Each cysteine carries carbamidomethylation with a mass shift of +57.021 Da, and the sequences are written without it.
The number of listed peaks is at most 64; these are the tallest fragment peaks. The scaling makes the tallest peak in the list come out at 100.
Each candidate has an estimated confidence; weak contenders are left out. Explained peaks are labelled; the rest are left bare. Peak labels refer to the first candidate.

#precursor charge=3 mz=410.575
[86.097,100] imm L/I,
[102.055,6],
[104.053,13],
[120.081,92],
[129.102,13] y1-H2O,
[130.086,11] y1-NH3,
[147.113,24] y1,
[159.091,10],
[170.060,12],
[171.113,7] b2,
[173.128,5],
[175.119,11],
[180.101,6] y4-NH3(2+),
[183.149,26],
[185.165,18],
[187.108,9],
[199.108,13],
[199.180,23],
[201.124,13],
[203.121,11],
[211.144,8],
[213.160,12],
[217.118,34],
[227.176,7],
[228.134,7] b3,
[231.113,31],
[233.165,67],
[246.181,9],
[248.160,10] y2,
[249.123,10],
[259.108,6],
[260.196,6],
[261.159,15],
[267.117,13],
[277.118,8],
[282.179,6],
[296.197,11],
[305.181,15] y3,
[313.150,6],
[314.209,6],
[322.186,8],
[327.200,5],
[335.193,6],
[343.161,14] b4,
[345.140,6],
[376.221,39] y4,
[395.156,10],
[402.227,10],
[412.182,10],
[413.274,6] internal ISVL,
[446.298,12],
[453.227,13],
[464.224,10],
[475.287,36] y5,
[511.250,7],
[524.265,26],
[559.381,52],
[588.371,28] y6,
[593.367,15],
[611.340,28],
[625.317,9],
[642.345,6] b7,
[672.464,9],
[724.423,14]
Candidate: LGGDISVLVAGTK 99%
Mods: none
Formula: C54H96N14O18
Calculated monoisotopic mass: 1228.7027 Da
Share of listed intensity explained: 30%
Bond coverage: 9 of 12
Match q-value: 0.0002
Source protein: Electron transfer flavoprotein subunit alpha (PSYICH_LOCUS4205, A0A9P0CMN7)
Location: 44-56
Neutral mass: 1228.703 Da

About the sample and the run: Derived from Psylliodes chrysocephalus. Recorded for this sample: material: whole body, adult females (pool of 4). Proteins were cut into peptides with trypsin. The spectra come from Q Exactive, and fragmentation was by HCD.